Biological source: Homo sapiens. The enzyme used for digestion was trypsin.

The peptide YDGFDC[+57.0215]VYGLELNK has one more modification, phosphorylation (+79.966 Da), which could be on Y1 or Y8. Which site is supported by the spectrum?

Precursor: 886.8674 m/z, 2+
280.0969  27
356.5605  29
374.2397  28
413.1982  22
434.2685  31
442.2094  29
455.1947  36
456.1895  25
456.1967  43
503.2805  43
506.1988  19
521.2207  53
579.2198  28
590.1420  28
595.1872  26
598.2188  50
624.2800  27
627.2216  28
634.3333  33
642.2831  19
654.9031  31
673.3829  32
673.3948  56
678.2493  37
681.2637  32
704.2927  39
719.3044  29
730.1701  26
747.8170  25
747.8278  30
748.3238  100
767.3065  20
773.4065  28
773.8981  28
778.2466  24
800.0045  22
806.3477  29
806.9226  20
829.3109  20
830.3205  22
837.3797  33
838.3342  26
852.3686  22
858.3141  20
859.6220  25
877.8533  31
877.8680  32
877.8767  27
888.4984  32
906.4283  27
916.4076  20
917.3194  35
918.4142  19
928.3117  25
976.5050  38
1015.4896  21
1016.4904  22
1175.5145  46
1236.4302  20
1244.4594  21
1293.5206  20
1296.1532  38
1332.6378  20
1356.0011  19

Y8 accounts for b5+ at 598.2188, y11++ at 719.3044 and y9+ at 1175.5145, which Y1 cannot do. Modified at Y8: YDGFDC[+57.0215]VY[+79.9663]GLELNK.

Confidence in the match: almost certain, 99%
Matched peaks:
* 598.22 = b5+
* 1175.51 = y9+
* 503.28 = y4+
* 673.38 = y6+
* 877.85 = parent-H2O++
* 719.30 = y11++
* 374.24 = y3+
* 747.82 = y12++
* 1016.49 = y8+ M+1
* 1015.49 = y8+
* 916.41 = y7+